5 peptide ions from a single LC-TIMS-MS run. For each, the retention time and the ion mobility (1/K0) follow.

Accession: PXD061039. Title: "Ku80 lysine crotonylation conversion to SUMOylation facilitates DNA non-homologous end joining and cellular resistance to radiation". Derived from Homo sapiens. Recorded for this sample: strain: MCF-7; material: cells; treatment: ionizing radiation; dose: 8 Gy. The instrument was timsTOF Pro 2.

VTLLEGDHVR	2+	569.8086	24.0	0.931
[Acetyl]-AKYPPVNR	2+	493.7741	30.2	0.835
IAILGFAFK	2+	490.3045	55.7	0.846
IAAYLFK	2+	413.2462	36.4	0.759
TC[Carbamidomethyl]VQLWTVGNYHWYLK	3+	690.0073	51.1	0.990